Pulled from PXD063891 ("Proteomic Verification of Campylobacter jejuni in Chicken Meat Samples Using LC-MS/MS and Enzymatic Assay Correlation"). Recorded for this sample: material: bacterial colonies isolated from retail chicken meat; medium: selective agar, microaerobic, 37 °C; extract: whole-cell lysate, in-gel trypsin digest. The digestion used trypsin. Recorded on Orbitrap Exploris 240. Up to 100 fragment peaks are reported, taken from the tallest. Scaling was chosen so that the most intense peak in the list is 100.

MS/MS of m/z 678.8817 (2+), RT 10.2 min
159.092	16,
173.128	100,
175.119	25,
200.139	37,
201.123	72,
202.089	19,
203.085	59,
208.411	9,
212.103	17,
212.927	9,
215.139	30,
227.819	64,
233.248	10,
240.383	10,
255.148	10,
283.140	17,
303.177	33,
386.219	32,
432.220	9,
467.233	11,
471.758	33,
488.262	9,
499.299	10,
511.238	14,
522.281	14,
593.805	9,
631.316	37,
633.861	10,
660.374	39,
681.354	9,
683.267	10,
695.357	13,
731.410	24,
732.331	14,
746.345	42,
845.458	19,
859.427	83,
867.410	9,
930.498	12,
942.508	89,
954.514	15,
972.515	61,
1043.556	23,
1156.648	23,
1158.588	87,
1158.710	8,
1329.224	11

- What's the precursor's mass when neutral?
  1355.749 Da, from (m/z − 1.00728) × 2.

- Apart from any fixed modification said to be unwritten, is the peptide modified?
  Modifications to report: none.

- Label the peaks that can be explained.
  660.374,y6
731.410,y7
845.458,y8
942.508,y9
471.758,y9++
1043.556,y10
522.281,y10++
1156.648,y11
201.123,b2
173.128,a2
283.140,int PNA

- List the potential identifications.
  TVITPNAPMIATK
How sure: near certain

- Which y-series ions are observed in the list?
  y6, y7, y8, y9, y10 and y11.

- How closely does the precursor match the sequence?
  By calculation the m/z is 678.8814, which means an error of +0.4 ppm.

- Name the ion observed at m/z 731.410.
  What appears at m/z 731.410 is y7, namely the last 7 residues (APMIATK), charge 1+.

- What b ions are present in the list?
  b2.